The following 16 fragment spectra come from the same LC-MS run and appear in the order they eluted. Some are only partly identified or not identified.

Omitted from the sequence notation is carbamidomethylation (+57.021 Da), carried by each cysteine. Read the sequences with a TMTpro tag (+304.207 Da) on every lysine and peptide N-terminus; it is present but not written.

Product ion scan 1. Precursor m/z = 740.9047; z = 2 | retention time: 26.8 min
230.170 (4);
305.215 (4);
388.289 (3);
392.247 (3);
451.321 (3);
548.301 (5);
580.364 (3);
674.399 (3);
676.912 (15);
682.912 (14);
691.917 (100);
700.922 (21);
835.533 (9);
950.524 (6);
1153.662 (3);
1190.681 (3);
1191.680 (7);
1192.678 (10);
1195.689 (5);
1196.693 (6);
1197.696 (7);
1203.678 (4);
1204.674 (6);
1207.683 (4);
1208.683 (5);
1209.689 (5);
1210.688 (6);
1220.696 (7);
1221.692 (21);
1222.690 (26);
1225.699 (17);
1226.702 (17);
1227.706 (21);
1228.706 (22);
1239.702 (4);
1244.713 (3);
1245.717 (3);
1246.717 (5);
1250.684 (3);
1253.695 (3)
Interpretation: SSS[Phospho]VREK
Posterior probability: 65%
Also possible: SS[Phospho]SVREK - 30%
Peaks accounted for under the best match: 691.92 [precursor-H3PO4(2+)]; 835.53 [y4]; 548.30 [b3-H3PO4]; 305.22 [intact tag]; 392.25 [b1]; 451.32 [y1]; 580.36 [y2]

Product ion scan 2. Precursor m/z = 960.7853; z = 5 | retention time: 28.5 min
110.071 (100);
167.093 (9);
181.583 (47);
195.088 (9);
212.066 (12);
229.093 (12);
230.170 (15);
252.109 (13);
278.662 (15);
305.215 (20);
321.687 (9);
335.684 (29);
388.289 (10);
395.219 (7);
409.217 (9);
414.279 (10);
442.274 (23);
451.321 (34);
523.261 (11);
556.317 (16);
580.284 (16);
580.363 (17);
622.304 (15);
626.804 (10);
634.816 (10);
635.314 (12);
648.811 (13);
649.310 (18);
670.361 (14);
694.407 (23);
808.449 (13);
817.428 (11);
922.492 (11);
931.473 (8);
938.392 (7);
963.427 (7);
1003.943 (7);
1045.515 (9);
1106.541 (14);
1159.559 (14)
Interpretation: HNNFNNNHM[Oxidation]NNYNGHNNNNNDDDDNGDHS[Phospho]DNNNEK
Posterior probability: 90%
Also possible: none
Peaks accounted for: 110.07 [imm. H]; 451.32 [y1]; 335.68 [b3(2+)]; 442.27 [b1]; 694.41 [y3]; 305.22 [intact tag]; 649.31 [b8(2+)+i]; 580.36 [y2]; 580.28 [b7(2+)]; 556.32 [b2]; 278.66 [b2(2+)]; 622.30 [y8-H3PO4(2+)]; 1159.56 [b7]; 670.36 [b3]; 1106.54 [y7-H3PO4]; 648.81 [b8(2+)]; 808.45 [y4]; 252.11 [int. NH]; 229.09 [int. NN]; 523.26 [b6(2+)]; 817.43 [b4]; 922.49 [y5]; 414.28 [a1]; 167.09 [int. GH-CO]; 1045.52 [b6]; 195.09 [int. GH]; 409.22 [b4(2+)]; 931.47 [b5]

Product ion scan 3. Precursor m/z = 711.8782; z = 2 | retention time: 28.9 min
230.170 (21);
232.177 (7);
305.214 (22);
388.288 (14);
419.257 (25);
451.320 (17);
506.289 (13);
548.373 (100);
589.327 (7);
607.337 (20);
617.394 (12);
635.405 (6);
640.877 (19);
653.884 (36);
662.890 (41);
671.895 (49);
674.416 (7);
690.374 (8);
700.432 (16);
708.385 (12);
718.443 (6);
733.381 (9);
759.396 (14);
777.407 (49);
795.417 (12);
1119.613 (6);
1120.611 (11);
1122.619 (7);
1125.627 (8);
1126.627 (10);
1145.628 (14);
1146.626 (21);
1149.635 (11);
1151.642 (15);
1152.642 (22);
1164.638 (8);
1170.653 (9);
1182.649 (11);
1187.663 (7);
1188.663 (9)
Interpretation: NSTTS[Phospho]PK
Posterior probability: 95%
Also possible: none
Peaks accounted for: 548.37 [y2]; 777.41 [b5-H3PO4]; 662.89 [precursor-H3PO4(2+)]; 419.26 [b1]; 305.21 [intact tag]; 607.34 [b3]; 451.32 [y1]; 506.29 [b2]; 708.39 [b4]; 617.39 [y3-H3PO4]; 690.37 [b4-H2O]; 589.33 [b3-H2O]; 718.44 [y4-H3PO4]

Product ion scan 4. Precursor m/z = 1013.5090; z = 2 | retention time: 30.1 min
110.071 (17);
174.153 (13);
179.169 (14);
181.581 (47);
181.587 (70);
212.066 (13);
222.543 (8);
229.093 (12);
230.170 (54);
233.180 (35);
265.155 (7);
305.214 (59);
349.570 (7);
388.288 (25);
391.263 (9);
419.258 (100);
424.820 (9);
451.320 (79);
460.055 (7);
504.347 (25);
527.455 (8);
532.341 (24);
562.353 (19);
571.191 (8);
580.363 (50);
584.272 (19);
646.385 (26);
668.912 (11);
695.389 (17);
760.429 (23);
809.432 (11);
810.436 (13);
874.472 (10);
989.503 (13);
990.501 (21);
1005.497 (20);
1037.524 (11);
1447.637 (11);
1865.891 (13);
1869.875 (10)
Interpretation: NINNNDNNNDEK
Posterior probability: 99%
Also possible: none
Peaks accounted for: 419.26 [b1]; 451.32 [y1]; 305.21 [intact tag]; 580.36 [y2]; 646.39 [b3]; 504.35 [a2]; 532.34 [b2]; 760.43 [b4]; 562.35 [y2-H2O]; 695.39 [y3]; 989.50 [b6]; 229.09 [int. NN]; 1037.52 [y6]; 809.43 [y4]; 874.47 [b5]; 391.26 [a1]

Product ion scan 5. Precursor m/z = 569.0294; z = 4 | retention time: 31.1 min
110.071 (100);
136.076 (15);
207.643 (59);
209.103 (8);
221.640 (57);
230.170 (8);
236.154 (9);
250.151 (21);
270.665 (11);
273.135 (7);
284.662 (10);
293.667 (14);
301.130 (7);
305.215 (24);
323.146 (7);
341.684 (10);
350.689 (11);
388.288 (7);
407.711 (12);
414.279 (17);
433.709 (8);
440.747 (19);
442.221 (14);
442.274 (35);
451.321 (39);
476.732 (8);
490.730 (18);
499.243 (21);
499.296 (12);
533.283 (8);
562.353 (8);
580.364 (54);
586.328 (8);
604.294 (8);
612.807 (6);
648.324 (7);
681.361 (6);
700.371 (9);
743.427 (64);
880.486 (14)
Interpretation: HGSNNS[Phospho]NINAHYEK
Posterior probability: 99%
Also possible: none
Peaks accounted for: 110.07 [imm. H]; 743.43 [y3]; 221.64 [b1(2+)]; 580.36 [y2]; 451.32 [y1]; 442.27 [b1]; 305.22 [intact tag]; 499.24 [b7-H3PO4(2+)]; 250.15 [b2(2+)]; 440.75 [y4(2+)]; 414.28 [a1]; 136.08 [imm. Y]; 293.67 [b3(2+)]; 442.22 [b6-H3PO4(2+)]; 880.49 [y4]; 499.30 [b2]; 407.71 [b5(2+)]; 350.69 [b4(2+)]; 341.68 [b4-H2O(2+)]; 284.66 [b3-H2O(2+)]; 700.37 [b4]; 562.35 [y2-H2O]; 586.33 [b3]; 533.28 [y6(2+)]; 209.10 [int. AH]; 648.32 [b10-H3PO4(2+)]; 301.13 [int. HY]; 273.14 [int. HY-CO]; 323.15 [int. NAH]; 612.81 [b9-H3PO4(2+)]; 681.36 [y9-H3PO4(2+)]

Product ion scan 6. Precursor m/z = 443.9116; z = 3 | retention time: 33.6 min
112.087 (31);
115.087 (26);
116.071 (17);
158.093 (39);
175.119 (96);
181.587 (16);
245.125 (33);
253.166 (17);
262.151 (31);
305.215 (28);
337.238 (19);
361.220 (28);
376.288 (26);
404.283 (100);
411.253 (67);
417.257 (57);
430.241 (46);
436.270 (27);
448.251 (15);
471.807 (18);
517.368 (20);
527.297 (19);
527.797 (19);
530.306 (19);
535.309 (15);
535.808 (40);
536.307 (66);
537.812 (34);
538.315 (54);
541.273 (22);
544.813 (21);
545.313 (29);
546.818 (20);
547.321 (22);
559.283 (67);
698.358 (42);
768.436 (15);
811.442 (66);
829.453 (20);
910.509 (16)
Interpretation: VIRES[Phospho]VSR
Posterior probability: 99%
Also possible: none
Peaks accounted for: 404.28 [b1]; 175.12 [y1]; 411.25 [precursor-H3PO4(3+)]; 559.28 [y5-H3PO4]; 430.24 [y4-H3PO4]; 158.09 [y1-NH3]; 245.13 [y2-NH3]; 262.15 [y2]; 112.09 [imm. R-NH3]; 361.22 [y3]; 305.22 [intact tag]; 436.27 [b5-H3PO4(2+)]; 376.29 [a1]; 517.37 [b2]; 337.24 [b3(2+)]

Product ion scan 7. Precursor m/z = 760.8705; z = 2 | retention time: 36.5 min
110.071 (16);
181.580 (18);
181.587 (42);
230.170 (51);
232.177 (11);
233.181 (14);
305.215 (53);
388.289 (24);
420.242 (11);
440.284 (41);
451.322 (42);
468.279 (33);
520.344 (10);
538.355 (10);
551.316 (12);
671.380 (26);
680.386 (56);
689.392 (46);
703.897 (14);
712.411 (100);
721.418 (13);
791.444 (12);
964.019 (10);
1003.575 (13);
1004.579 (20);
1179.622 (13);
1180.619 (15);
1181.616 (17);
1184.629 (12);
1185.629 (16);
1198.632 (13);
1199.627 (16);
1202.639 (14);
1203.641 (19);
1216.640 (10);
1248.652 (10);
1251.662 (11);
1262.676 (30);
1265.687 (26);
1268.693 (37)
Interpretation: YM[Oxidation]SS[Phospho]NSK
Posterior probability: 65%
Also possible: YM[Oxidation]SSNS[Phospho]K - 20%; YM[Oxidation]S[Phospho]SNSK - 10%
Peaks accounted for under the best match: 305.22 [intact tag]; 451.32 [y1]; 440.28 [a1]; 468.28 [b1]; 721.42 [y4-H3PO4]; 551.32 [b2-CH4SO]; 520.34 [y2-H2O]; 538.36 [y2]

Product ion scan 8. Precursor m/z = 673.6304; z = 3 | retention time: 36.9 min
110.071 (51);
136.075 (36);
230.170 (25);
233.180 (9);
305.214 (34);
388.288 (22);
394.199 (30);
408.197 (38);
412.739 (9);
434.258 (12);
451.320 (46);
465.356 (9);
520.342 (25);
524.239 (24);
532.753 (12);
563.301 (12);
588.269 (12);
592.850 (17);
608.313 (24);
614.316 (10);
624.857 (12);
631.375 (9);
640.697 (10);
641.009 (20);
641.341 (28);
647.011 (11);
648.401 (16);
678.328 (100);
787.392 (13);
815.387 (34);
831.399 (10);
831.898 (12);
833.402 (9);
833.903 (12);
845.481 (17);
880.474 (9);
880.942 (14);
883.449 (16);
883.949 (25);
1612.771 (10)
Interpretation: EEDHYS[Phospho]QQS[Phospho]K
Posterior probability: 98%
Also possible: none
Peaks accounted for: 678.33 [b3]; 110.07 [imm. H]; 451.32 [y1]; 408.20 [b4(2+)]; 136.08 [imm. Y]; 815.39 [b4]; 305.21 [intact tag]; 520.34 [y2-H3PO4]; 524.24 [b6-H3PO4(2+)]; 648.40 [y3-H3PO4]; 787.39 [a4]; 563.30 [b2]; 588.27 [b7-H3PO4(2+)]; 434.26 [b1]

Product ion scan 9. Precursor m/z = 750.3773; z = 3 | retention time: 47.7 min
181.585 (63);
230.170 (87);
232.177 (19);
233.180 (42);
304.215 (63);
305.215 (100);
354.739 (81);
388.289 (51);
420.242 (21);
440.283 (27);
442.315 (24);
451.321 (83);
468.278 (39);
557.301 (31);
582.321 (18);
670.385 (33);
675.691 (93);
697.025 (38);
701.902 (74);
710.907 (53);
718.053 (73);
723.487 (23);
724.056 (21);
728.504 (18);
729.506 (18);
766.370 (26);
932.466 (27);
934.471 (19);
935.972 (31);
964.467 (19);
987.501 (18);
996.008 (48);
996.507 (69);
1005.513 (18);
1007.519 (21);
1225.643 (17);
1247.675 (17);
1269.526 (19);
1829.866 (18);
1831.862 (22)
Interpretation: YNS[Phospho]DEEEDKK
Posterior probability: 90%
Also possible: none
Peaks accounted for: 305.22 [intact tag]; 451.32 [y1]; 468.28 [b1]; 440.28 [a1]; 766.37 [b4-H3PO4]; 442.32 [y2(2+)]; 582.32 [b2]

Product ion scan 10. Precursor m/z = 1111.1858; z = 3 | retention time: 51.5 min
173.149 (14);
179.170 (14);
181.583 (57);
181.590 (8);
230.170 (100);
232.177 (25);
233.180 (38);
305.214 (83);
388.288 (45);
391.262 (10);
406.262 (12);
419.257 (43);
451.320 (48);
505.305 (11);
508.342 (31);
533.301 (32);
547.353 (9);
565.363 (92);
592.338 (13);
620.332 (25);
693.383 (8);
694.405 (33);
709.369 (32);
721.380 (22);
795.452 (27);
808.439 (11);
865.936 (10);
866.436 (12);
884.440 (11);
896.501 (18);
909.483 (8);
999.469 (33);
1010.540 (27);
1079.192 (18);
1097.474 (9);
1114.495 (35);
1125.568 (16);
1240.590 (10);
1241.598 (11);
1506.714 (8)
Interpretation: NNSTYDDKNS[Phospho]TYDDNTTEGGK
Posterior probability: 70%
Also possible: NNSTYDDKNST[Phospho]YDDNTTEGGK - 25%
Peaks accounted for under the best match: 565.36 [y3]; 305.21 [intact tag]; 451.32 [y1]; 419.26 [b1]; 1114.50 [b7]; 694.41 [y4]; 999.47 [b6]; 533.30 [b2]; 508.34 [y2]; 1010.54 [y7]; 795.45 [y5]; 620.33 [b3]; 721.38 [b4]; 896.50 [y6]; 1125.57 [y8]; 592.34 [a3]; 866.44 [b5-H2O]; 505.31 [a2]; 1241.60 [y9+i]; 884.44 [b5]; 391.26 [a1]; 1240.59 [y9]; 547.35 [y3-H2O]; 1097.47 [b7-NH3]; 693.38 [a4]

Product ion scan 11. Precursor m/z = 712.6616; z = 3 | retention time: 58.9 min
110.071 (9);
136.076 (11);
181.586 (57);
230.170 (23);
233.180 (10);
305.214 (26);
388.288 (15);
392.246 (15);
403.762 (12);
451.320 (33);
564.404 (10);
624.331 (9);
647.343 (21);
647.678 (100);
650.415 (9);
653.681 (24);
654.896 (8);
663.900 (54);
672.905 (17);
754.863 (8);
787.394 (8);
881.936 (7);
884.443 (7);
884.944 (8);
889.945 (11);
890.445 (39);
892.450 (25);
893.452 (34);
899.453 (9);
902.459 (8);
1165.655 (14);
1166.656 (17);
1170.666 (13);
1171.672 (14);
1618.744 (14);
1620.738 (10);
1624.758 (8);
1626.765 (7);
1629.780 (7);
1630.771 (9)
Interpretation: SYS[Phospho]YYS[Phospho]DRAQK
Posterior probability: 50%
Also possible: SYS[Phospho]YY[Phospho]SDRAQK - 30%; anything else - 20%
Peaks accounted for under the best match: 451.32 [y1]; 305.21 [intact tag]; 392.25 [b1]; 403.76 [y4(2+)]; 136.08 [imm. Y]; 650.42 [y3]; 624.33 [b3-H3PO4]; 787.39 [b4-H3PO4]

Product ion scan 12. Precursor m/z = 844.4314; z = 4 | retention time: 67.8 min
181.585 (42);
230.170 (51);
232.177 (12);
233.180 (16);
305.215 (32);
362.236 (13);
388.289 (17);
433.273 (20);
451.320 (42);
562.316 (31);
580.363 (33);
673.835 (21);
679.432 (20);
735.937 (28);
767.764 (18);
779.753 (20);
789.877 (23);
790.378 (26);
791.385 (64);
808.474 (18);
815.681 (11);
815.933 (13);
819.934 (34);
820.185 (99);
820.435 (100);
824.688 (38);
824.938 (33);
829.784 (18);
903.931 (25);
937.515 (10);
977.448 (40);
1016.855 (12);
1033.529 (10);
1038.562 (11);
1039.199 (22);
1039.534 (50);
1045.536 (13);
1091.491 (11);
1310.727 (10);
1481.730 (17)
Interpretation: GAEGGDADNVRYS[Phospho]IDKTEEVEK
Posterior probability: 99%
Also possible: none
Peaks accounted for: 820.44 [precursor-H3PO4(4+)+2i]; 820.19 [precursor-H3PO4(4+)+i]; 791.39 [b6]; 451.32 [y1]; 977.45 [b8]; 819.93 [precursor-H3PO4(4+)]; 580.36 [y2]; 305.22 [intact tag]; 562.32 [b3]; 735.94 [y7(2+)]; 790.38 [b13-H3PO4(2+)+i]; 903.93 [b15-H3PO4(2+)]; 789.88 [b13-H3PO4(2+)]; 673.84 [b11(2+)]; 679.43 [y3]; 433.27 [b2]; 808.47 [y4]; 362.24 [b1]; 1091.49 [b9]; 1038.56 [y6]; 937.52 [y5]

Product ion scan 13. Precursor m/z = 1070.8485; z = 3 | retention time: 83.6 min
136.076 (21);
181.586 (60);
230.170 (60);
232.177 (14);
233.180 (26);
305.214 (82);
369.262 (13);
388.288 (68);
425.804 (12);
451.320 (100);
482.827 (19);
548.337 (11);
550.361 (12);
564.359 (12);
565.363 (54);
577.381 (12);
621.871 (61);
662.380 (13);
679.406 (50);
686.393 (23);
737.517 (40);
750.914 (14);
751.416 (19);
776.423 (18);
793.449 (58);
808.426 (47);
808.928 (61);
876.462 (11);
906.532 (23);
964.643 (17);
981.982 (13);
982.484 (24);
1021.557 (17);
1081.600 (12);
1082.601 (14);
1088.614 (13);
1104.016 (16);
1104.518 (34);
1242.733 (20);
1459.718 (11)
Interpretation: KLNYDEEDYS[Phospho]DEDINNNK
Posterior probability: 99%
Also possible: none
Peaks accounted for: 451.32 [y1]; 305.21 [intact tag]; 621.87 [b5(2+)]; 808.93 [b8(2+)+i]; 793.45 [y4]; 565.36 [y2]; 679.41 [y3]; 808.43 [b8(2+)]; 737.52 [b1]; 1104.52 [b13-H3PO4(2+)+i]; 982.48 [b11-H3PO4(2+)+i]; 906.53 [y5]; 686.39 [b6(2+)]; 136.08 [imm. Y]; 1242.73 [b5]; 482.83 [b3(2+)]; 751.42 [b7(2+)+i]; 776.42 [y4-NH3]; 964.64 [b3]; 1021.56 [y6]; 1104.02 [b13-H3PO4(2+)]; 750.91 [b7(2+)]; 662.38 [y3-NH3]; 369.26 [b1(2+)]; 981.98 [b11-H3PO4(2+)]; 425.80 [b2(2+)]; 564.36 [b4(2+)]; 548.34 [y2-NH3]

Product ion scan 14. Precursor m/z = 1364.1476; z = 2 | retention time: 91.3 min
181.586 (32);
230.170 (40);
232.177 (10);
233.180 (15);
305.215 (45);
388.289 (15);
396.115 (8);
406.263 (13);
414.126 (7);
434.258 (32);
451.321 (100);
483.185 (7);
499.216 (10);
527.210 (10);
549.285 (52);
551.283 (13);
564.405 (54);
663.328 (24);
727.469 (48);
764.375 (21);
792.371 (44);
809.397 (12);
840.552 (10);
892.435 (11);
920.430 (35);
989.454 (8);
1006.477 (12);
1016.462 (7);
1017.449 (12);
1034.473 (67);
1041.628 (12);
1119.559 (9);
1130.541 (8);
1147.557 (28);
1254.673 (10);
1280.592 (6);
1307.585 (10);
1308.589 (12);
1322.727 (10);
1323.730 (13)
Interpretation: EDNEQNICPS[Phospho]DSNIYLK
Posterior probability: 95%
Also possible: EDNEQNICPSDS[Phospho]NIYLK - 5%
Peaks accounted for under the best match: 451.32 [y1]; 1034.47 [b6]; 564.41 [y2]; 549.29 [b2]; 727.47 [y3]; 305.22 [intact tag]; 792.37 [b4]; 920.43 [b5]; 434.26 [b1]; 1147.56 [b7]; 663.33 [b3]; 764.38 [a4]; 1323.73 [y9-H3PO4+i]; 406.26 [a1]; 1308.59 [b8+i]; 1006.48 [a6]; 1017.45 [b6-NH3]; 1041.63 [y6]; 892.44 [a5]; 1307.59 [b8]; 840.55 [y4]; 1322.73 [y9-H3PO4]; 1119.56 [a7]; 1016.46 [b6-H2O]

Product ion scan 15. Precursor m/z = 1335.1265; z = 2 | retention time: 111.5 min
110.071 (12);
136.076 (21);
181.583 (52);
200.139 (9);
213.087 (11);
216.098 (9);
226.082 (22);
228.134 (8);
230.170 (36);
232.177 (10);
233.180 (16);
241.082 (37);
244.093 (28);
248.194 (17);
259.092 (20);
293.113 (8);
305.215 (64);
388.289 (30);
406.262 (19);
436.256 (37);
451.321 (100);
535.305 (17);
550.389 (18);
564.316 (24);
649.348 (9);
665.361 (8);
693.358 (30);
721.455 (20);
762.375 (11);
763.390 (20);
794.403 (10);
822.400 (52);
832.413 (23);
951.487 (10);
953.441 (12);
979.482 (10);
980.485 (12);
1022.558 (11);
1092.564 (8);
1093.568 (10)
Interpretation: TENNS[Phospho]FLLNNS[Phospho]SYGNVK
Posterior probability: 40%
Also possible: TENNS[Phospho]FLLNNSS[Phospho]YGNVK - 35%; TENNS[Phospho]FLLNNSSY[Phospho]GNVK - 20%
Peaks accounted for under the best match: 451.32 [y1]; 305.22 [intact tag]; 832.41 [b5-H3PO4]; 136.08 [imm. Y]; 763.39 [b4]; 721.46 [y4]; 406.26 [b1]; 550.39 [y2]; 535.31 [b2]; 980.49 [b6-H3PO4+i]; 1093.57 [b7-H3PO4+i]; 979.48 [b6-H3PO4]; 649.35 [b3]; 1092.56 [b7-H3PO4]

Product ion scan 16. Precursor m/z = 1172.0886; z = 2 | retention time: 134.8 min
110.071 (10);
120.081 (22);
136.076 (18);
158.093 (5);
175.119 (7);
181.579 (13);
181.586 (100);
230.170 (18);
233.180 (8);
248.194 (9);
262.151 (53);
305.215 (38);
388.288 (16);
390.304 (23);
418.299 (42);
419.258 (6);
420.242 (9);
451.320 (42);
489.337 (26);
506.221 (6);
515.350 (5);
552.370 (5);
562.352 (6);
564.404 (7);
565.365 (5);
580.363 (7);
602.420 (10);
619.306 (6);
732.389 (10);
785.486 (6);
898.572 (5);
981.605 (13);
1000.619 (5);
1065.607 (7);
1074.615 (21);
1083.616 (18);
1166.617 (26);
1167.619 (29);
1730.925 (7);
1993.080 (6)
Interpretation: IAIS[Phospho]NIT[Phospho]PSHILLEDSR
Posterior probability: 98%
Also possible: none
Peaks accounted for: 262.15 [y2]; 418.30 [b1]; 305.22 [intact tag]; 1167.62 [y10+i]; 489.34 [b2]; 1166.62 [y10]; 390.30 [a1]; 732.39 [y6]; 602.42 [b3]; 110.07 [imm. H]; 175.12 [y1]; 619.31 [y5]; 785.49 [b5-H3PO4]; 506.22 [y4]; 158.09 [y1-NH3]; 898.57 [b6-H3PO4]

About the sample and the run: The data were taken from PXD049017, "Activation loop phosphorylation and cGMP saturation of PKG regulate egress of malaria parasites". Derived from Plasmodium falciparum 3D7. The sample: strain: 3D7; material: schizonts; treatment: compound 2 for 2 h then washout for 15 min; extract: phosphopeptides (SMOAC TiO2 and Fe-NTA), high pH reversed-phase fraction; tmt mix: PKG-GFP control, pkg T695A and pkg T695E lines (rapamycin treated), 3 biological x 2 technical replicates; fraction: 4. Digested with trypsin. For these measurements the instrument was Orbitrap Eclipse and fragmentation was done by HCD.